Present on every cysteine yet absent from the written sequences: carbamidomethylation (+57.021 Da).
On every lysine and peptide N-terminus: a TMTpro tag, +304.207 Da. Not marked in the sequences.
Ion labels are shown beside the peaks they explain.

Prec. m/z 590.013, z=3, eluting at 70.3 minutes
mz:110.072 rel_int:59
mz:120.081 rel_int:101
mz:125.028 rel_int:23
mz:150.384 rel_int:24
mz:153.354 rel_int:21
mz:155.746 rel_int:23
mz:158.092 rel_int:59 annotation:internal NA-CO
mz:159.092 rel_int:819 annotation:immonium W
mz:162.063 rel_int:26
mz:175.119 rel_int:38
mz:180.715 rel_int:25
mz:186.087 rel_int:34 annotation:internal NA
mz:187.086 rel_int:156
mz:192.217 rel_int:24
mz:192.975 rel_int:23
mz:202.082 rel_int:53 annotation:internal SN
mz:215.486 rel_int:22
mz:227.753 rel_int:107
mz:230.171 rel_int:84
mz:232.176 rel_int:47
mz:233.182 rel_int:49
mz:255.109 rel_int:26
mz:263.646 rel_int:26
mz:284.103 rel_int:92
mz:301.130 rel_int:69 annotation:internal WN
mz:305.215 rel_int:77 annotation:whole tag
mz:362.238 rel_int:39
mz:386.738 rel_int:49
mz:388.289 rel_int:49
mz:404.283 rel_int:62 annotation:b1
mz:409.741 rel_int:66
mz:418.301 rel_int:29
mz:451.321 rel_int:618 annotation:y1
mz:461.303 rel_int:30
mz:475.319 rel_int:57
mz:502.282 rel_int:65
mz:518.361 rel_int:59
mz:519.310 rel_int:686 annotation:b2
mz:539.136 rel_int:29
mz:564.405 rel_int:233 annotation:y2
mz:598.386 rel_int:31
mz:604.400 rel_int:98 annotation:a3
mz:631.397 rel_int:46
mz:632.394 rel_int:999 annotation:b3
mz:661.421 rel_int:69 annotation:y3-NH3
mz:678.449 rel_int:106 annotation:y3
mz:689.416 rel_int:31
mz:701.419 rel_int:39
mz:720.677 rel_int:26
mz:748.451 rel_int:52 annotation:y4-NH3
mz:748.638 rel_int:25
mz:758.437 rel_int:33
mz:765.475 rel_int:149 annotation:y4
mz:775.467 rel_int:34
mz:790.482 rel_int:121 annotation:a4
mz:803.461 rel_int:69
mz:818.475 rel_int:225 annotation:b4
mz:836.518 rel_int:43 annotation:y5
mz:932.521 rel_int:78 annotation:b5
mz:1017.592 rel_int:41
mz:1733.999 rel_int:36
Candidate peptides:
  VDLWNASNLK 99%
Formula: C68[13C]14H132N16[15N]4O22; Theoretical neutral mass: 1767.0176 Da; Backbone bonds with an ion: 9 of 9; Species: Homo sapiens; Precursor neutral mass: 1767.017 Da

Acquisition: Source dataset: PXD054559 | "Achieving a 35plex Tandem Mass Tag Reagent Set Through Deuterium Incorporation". Sample origin: Homo sapiens. Recorded for this sample: material: cells. Enzyme used for proteolysis: trypsin. MS2 fragmentation method: HCD.